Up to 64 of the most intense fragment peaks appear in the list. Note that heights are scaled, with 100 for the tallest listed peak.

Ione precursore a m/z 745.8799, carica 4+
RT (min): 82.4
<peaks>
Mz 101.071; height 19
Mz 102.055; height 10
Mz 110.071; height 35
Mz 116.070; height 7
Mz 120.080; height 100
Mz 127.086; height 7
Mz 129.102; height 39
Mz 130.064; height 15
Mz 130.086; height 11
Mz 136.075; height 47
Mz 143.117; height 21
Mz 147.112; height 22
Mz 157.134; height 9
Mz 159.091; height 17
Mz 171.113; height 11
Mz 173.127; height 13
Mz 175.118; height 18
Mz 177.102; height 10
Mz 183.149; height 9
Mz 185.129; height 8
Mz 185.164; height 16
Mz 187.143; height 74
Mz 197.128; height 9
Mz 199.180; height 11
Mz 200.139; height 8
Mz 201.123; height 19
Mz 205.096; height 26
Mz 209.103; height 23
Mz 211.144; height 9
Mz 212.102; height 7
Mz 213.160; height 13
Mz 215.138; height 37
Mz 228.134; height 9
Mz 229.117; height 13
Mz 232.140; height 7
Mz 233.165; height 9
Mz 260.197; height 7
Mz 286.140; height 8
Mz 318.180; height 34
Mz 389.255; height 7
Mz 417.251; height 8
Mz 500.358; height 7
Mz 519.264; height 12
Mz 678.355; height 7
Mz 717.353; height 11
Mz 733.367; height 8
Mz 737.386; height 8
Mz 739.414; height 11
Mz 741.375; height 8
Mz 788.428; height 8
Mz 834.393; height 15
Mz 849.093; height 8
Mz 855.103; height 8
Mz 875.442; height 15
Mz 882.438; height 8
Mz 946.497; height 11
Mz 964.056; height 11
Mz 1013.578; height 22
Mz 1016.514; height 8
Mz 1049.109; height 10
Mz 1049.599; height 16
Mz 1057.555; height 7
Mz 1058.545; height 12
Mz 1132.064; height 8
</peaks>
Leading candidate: FGIVEGLM[+15.9949]TTVHSITATQK[+114.0429]TVDGPSMK via the M+2 peak (probable)
Modifications: oxidation on M8 and a diglycine remnant of ubiquitin on K19 | Elemental formula: C128H212N34O43S2 | Calculated mass: 2977.4889 Da | Bonds covered: 9 of 26 | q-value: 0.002 | Order not fixed by the main ion series: F1-G2, E5-L7, T9-K19, V21-D22, G23-M26
Interpreted peaks: imm(F) = 120.080; y1-H2O = 129.102; imm(H) = 110.071; b3 = 318.180; b2 = 205.096; y1 = 147.112; imm(Q) = 101.071; y8 = 834.393; y5 = 519.264; y19²⁺ = 1058.545; y1-NH3 = 130.086; imm(E) = 102.055; a2 = 177.102; b4 = 417.251; y7 = 733.367; y20²⁺ = 1132.064; int. VEG = 286.140; a4 = 389.255

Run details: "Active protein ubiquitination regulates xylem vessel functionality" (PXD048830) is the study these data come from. Sample origin: Arabidopsis thaliana. The sample: material: seedling; treatment: dexamethasone (DEX); dose: 10 uM; time: 6 h; medium: Murashige and Skoog medium; extract: ubiquitin remnant (K-ε-GG) peptide immunoprecipitation. Peptides were produced with trypsin as the protease. Fragmentation by HCD; spectra measured on Q Exactive Plus.